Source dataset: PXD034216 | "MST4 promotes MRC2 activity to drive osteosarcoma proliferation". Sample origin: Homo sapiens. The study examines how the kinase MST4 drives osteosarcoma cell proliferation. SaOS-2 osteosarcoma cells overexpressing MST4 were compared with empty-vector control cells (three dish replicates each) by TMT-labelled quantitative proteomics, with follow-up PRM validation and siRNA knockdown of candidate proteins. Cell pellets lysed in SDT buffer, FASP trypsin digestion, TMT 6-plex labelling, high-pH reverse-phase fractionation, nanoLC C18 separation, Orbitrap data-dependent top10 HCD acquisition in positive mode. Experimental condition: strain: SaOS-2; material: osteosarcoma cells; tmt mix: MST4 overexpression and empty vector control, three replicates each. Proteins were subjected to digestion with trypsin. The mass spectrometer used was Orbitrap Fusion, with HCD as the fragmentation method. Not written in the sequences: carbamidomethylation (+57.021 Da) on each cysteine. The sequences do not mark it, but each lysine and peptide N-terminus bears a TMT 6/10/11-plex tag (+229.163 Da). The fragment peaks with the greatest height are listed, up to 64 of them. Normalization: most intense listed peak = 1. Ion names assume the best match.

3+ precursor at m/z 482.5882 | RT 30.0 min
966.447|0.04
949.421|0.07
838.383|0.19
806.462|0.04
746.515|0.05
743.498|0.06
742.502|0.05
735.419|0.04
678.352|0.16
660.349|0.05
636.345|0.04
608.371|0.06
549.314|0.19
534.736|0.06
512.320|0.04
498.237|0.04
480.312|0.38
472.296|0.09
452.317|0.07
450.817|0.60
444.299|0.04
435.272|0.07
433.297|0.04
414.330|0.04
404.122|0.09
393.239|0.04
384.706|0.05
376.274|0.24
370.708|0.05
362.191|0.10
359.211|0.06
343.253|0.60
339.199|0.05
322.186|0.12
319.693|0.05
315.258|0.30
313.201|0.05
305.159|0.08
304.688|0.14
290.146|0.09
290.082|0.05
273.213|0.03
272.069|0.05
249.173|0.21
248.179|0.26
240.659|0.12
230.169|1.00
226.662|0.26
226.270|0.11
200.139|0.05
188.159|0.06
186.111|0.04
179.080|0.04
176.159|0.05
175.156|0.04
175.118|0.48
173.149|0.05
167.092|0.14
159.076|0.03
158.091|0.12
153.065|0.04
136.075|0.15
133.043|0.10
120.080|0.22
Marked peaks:
ion	m/z
y1	175.12
y2	322.19
y3	435.27
y4	549.31
y5	678.35
y6	838.38
y7	966.45
b1	343.25
b2	480.31
b2^2+	240.66
b3	608.37
b3^2+	304.69
b4^2+	384.71
y1-17	158.09
y2-17	305.16
y5-18	660.35
y7-17	949.42
a1	315.26
a2	452.32
internal CE-18	272.07
internal CE	290.08
internal CEN	404.12
immonium F	120.08
immonium C(cam)	133.04
whole tag	230.17
Peptide: IHQCENIFR
Confidence: 99%
Runners-up: none found
Formula: C60[13C]4H101N18[15N]O17S; Monoisotopic mass: 1444.7448 Da; Error: -1.4 ppm; Explained intensity: 58%; Bonds covered: 8 of 8; Protein: Interleukin-13 receptor subunit alpha-1 (IL13RA1, P78552); Taxon: Homo sapiens; Precursor neutral mass: 1444.743 Da